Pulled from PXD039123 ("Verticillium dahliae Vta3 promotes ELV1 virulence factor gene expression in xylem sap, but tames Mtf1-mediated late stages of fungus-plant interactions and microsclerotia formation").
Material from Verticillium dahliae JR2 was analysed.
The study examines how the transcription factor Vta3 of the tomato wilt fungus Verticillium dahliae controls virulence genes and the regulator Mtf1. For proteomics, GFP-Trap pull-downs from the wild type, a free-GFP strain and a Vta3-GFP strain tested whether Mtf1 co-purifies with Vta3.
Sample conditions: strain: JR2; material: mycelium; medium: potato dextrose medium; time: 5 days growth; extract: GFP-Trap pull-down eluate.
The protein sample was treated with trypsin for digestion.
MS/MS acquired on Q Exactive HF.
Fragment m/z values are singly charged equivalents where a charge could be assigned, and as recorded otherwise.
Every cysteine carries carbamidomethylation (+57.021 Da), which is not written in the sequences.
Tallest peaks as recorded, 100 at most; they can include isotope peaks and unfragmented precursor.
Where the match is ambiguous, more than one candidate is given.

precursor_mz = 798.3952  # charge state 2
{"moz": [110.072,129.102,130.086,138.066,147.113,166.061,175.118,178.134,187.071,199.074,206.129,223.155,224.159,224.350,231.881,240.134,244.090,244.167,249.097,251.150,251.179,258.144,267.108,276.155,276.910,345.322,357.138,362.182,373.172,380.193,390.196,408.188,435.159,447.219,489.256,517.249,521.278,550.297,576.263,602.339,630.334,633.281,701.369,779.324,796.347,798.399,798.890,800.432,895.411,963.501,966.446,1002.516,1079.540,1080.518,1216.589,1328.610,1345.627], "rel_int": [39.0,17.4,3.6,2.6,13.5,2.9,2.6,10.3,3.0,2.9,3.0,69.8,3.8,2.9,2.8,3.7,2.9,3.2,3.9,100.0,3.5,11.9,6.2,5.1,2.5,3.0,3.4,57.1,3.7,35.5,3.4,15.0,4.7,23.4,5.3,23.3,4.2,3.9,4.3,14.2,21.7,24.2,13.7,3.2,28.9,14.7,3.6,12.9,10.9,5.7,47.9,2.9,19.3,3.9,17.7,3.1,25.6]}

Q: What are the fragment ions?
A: b2 251.150, a2 223.155, b3-18 362.182, y9 966.446, H immonium 110.072, b3 380.193, y7 796.347, y12 1345.627, y6 633.281, y4 447.219, b4 517.249, b5 630.334, y10 1079.540, y11 1216.589, y1-18 129.102, a5 602.339, b6 701.369, y1 147.113, b7 800.432, y2-18 258.144, y8 895.411, internal EH 267.108, b8 963.501, a4 489.256, y2 276.155, y5 576.263, internal EH-18 249.097, a2 isotope 224.159, y3-17 373.172, y1-17 130.086, y3 390.196, y7-17 779.324, y12-17 1328.610, internal GE 187.071, b9-18 1002.516, internal NE 244.090

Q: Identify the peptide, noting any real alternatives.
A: HLEHIAVYGEGNEK [very high, 99%]

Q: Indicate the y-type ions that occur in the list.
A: y1, y2, y3, y4, y5, y6, y7, y8, y9, y10, y11 and y12.